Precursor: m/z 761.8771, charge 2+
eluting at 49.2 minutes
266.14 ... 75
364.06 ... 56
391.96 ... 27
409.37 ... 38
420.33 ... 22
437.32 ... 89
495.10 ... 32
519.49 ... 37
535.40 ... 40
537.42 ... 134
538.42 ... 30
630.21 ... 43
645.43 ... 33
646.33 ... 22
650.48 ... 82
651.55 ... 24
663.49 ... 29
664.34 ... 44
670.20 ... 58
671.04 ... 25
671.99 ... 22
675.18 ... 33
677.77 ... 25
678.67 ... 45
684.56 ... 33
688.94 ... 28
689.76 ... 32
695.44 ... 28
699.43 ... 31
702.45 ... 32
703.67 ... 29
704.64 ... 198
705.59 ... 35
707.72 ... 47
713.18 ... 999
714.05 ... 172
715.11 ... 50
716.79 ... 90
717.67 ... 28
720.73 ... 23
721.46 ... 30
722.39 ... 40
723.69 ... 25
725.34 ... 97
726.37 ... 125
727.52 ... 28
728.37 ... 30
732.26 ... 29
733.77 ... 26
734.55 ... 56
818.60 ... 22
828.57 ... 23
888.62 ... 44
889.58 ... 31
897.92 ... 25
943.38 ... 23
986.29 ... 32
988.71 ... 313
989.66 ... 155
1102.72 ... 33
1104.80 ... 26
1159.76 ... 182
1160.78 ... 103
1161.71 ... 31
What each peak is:
  409.37 y3 +FSR
  537.42 y4 +Q
  650.48 y5 +I
  988.71 y8 +PQL
  1102.72 y9 +N
  1159.76 y10 +G
  535.40 b5
  266.14 b3-H3PO4
  437.32 b5-H3PO4
  888.62 b9-H3PO4
  713.18 parent-H3PO4 2+
  538.42 y4 13C
  651.55 y5 13C
  889.58 b9-H3PO4 13C
  989.66 y8 13C
  1160.78 y10 13C
Suggested sequence: S(+79.97)PVGNPQLIQFSR
Estimated confidence: near certain, 99%
Other candidates: none close
Mass error: +3.6 ppm; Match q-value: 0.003; Source protein: Meiosis regulator and mRNA stability factor 1 (MARF1, Q9Y4F3); Residues whose order the peaks leave open: S1-V3, P6-L8, F11-R13

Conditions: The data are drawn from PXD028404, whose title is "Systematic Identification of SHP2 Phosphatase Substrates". The analysed material came from Homo sapiens. Sample conditions: strain: HEK293 SHP2 knockout; material: cells; genotype: SHP2 C459S/D425A substrate-trapping mutant; treatment: EGF. Enzymatic digestion was performed using trypsin. Fragmentation was carried out by CID, with LTQ Orbitrap Velos as the instrument. Expect fragment mass errors of up to 0.5 m/z.